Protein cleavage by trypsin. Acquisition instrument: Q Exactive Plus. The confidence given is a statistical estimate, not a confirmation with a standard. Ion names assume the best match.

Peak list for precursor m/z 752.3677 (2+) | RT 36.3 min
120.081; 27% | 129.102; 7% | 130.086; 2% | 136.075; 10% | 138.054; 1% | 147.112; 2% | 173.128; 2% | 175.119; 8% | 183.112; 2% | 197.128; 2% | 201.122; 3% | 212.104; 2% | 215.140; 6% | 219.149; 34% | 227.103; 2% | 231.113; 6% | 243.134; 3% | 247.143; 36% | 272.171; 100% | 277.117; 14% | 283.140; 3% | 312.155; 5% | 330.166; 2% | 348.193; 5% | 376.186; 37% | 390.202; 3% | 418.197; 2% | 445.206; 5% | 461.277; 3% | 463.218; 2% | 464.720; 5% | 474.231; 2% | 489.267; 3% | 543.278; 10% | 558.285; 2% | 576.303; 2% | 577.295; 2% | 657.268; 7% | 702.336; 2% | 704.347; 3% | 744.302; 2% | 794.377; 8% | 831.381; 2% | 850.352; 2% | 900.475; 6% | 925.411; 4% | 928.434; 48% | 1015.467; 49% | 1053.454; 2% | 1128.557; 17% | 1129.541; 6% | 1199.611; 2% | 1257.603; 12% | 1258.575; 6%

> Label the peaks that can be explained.
272.171 y2, 1015.467 y9, 928.434 y8, 376.186 b3, 247.143 b2, 219.149 a2, 120.081 imm F, 1128.557 y10, 277.117 internal FE, 1257.603 y11, 175.119 y1, 657.268 internal PELDSD, 215.140 internal EI-CO, 312.155 internal EIS-H2O, 348.193 a3, 464.720 y8^2, 243.134 internal EI, 489.267 b4, 390.202 internal FEI, 461.277 a4, 201.122 internal IS, 227.103 internal PE, 576.303 b5, 702.336 y6, 330.166 internal EIS, 173.128 internal IS-CO, 831.381 y7, 474.231 y4, 558.285 b5-H2O, 183.112 internal IS-H2O

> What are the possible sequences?
VFEISPELDSDPR
Match confidence: 99%